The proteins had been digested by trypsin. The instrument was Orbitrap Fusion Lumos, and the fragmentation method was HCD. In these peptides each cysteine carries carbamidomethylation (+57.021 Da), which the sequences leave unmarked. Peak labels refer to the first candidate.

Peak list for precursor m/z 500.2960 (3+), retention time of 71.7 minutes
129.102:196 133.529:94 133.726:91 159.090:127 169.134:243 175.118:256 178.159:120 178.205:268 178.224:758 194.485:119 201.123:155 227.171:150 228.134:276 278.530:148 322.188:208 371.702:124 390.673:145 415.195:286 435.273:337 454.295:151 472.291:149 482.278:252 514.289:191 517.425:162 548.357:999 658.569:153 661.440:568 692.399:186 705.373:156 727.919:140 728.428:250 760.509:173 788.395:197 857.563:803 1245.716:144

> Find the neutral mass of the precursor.
That works out to 1497.866 Da: (m/z − 1.00728) × 3.

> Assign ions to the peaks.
{"548.357": "y4", "857.563": "y7", "661.440": "y5", "435.273": "y3", "415.195": "internal-DGK[GG]", "228.134": "b2", "175.118": "y1", "322.188": "y2", "760.509": "y6"}

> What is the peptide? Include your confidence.
#1 VQDGK[GG]PVILLFR - 99%

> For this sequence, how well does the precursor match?
The calculated value is m/z 500.2962, and the resulting error is -0.4 ppm.

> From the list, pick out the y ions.
y1, y2, y3, y4, y5, y6 and y7.

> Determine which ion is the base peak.
At m/z 548.357 the ion is y4, which denotes the last 4 residues (LLFR), charge 1+.

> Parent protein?
Aladin (AAAS, Q9NRG9), residues 421 to 432.